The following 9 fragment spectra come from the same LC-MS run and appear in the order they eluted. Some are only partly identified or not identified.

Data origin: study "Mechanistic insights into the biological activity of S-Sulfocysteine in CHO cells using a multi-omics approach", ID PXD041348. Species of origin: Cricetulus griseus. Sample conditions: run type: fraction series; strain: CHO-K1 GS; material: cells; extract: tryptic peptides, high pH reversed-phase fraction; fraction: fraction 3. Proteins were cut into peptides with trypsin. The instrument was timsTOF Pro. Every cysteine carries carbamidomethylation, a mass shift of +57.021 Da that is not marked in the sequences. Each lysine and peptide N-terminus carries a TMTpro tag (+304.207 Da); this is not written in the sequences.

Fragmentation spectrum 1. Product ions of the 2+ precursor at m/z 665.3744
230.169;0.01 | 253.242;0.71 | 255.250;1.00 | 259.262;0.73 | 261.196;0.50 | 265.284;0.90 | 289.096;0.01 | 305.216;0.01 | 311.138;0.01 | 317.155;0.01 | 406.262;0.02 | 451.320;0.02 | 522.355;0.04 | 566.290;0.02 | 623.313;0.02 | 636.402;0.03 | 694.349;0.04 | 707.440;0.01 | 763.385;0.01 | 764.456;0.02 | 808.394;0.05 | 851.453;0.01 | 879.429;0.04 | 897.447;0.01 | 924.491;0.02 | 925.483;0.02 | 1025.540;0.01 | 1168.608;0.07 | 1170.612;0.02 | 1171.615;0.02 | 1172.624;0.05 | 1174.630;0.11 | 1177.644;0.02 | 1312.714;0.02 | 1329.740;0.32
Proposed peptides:
1. TCGANAK (fairly confident)
Share of listed intensity explained: 13%
Peak labels:
305.216 → whole tag
406.262 → b1
451.320 → y1
522.355 → y2
566.290 → b2
623.313 → b3
636.402 → y3
694.349 → b4
707.440 → y4
764.456 → y5
808.394 → b5
879.429 → b6
924.491 → y6
1329.740 → precursor

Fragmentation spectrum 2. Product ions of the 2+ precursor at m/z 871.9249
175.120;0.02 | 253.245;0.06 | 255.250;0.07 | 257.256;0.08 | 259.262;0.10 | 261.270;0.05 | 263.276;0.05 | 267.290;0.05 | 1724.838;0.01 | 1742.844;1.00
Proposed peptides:
1. GSDSSGSTESGAGAIR (tentative)
Peak labels:
175.120 → y1
1742.844 → precursor

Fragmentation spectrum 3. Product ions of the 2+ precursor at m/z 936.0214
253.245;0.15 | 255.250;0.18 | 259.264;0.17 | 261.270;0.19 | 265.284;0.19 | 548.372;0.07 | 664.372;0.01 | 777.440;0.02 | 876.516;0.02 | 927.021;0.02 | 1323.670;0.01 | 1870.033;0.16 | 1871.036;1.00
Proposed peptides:
1. SGNTLVSSSADPK (fairly confident)
Share of listed intensity explained: 52%
Peak labels:
548.372 → y2
777.440 → b5
876.516 → b6
927.021 → precursor-18^2+
1323.670 → b11
1871.036 → precursor

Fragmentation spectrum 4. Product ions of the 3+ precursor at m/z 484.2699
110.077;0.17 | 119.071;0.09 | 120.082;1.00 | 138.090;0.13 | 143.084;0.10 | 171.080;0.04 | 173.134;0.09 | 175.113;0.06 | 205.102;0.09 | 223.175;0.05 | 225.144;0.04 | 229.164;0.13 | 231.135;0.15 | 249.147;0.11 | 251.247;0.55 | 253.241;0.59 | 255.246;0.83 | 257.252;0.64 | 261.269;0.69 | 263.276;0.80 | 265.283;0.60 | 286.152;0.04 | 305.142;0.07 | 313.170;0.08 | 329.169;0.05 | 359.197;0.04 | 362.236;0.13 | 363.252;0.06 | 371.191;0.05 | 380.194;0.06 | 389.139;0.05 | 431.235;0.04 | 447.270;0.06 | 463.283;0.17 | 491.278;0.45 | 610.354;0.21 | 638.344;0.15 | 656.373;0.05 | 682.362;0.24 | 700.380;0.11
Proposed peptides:
1. GEFIST[-18.0106]VQQR (tentative)
2. GEFIS[-18.0106]TVQQR (doubtful)
Peak labels under the best match:
120.082 → F immonium
286.152 → y2-17
362.236 → b1
431.235 → y3
463.283 → a2
491.278 → b2
610.354 → a3
638.344 → b3
682.362 → y6-18
700.380 → y6

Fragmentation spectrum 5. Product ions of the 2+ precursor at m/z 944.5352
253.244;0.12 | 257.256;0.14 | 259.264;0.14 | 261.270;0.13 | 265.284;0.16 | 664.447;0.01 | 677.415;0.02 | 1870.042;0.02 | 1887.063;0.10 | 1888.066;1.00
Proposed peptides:
1. SVVSPSSFENVK (tentative)
Peak labels:
677.415 → b4
1888.066 → precursor

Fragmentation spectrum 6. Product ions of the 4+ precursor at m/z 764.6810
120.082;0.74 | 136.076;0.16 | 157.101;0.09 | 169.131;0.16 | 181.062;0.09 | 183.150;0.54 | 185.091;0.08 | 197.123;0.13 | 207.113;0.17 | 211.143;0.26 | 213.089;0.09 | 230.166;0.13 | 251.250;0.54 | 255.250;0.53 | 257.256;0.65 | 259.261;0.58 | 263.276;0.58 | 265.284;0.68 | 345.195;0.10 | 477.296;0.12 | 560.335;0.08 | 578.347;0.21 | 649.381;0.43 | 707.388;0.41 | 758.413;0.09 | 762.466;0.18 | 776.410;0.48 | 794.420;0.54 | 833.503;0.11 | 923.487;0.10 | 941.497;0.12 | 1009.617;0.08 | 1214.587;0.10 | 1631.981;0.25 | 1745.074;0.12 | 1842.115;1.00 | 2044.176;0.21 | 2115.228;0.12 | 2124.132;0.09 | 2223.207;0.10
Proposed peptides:
1. TATESFASDPILYRPVAVALDT[-18.0106]K (tentative)
2. TATESFASDPILYRPVAVALD[-18.0106]TK (doubtful)
Peak labels under the best match:
120.082 → F immonium
136.076 → Y immonium
183.150 → int. PI-28
185.091 → int. DP-28
211.143 → int. PI
213.089 → int. DP
477.296 → b2
560.335 → b3-18
578.347 → b3
649.381 → y3
707.388 → b4
762.466 → y4
776.410 → b5-18
794.420 → b5
833.503 → y5
923.487 → b6-18
941.497 → b6
1214.587 → b9
1631.981 → y12
1745.074 → y13
1842.115 → y14
2044.176 → y16
2115.228 → y17
2124.132 → b17
2223.207 → b18

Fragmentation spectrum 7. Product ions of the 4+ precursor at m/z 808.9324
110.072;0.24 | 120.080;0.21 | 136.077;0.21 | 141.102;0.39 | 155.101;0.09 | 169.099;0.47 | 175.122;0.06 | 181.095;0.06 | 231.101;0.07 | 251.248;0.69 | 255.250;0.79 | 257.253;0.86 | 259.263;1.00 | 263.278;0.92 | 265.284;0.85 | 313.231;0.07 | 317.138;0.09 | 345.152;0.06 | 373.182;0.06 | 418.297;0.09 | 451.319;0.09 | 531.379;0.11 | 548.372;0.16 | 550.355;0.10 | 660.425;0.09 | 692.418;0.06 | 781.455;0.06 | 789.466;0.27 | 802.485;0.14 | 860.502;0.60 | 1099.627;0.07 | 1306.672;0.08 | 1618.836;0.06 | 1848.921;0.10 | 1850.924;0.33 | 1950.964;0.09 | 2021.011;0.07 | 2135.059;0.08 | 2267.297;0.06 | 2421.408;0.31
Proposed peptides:
1. IIEEAPAAIATPAVFEHM[+15.9949]EQ[-17.0265]CAVK (doubtful)
Peak labels:
110.072 → H immonium
120.080 → F immonium
418.297 → b1
451.319 → y1
531.379 → b2
660.425 → b3
781.455 → y4
789.466 → b4
860.502 → b5
1099.627 → b8

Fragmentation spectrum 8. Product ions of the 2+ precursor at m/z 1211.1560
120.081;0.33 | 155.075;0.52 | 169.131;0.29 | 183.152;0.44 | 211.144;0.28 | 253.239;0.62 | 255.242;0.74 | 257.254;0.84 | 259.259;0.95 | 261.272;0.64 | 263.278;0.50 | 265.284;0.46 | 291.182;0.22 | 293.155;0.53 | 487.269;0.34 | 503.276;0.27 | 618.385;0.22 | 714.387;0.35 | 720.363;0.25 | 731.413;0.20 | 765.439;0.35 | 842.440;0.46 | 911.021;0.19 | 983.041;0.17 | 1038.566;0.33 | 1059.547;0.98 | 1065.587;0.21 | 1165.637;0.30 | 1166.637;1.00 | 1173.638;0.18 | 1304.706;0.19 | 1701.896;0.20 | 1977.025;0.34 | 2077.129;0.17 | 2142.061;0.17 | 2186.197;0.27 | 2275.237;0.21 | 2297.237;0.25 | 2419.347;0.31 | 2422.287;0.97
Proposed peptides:
1. LEAFTQATPVPLEFVQQAQ (leaning)
Peak labels:
120.081 → F immonium
618.385 → b3
720.363 → y6
765.439 → b4
1059.547 → y9
1065.587 → b7
1166.637 → b8
2186.197 → b17-18
2275.237 → b18

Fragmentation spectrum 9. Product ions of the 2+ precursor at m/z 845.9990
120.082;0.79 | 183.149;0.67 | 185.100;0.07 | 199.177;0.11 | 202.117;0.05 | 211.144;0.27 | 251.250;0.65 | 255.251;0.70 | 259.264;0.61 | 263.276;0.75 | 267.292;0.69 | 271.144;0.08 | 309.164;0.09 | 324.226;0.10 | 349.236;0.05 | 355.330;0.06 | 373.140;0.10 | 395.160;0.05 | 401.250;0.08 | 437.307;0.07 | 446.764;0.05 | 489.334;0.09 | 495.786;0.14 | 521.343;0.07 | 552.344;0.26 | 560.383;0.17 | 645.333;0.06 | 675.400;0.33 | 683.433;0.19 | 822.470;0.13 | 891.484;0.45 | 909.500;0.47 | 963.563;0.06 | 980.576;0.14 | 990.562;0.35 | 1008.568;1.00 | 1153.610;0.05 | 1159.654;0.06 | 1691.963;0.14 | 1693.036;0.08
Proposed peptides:
1. LAADFSVPLIIDI (confident)
Share of listed intensity explained: 39%
Peak labels:
120.082 → F immonium
324.226 → int. PLI
489.334 → b2
675.400 → b4
683.433 → y6
822.470 → b5
891.484 → b6-18
909.500 → b6
980.576 → a7
990.562 → b7-18
1008.568 → b7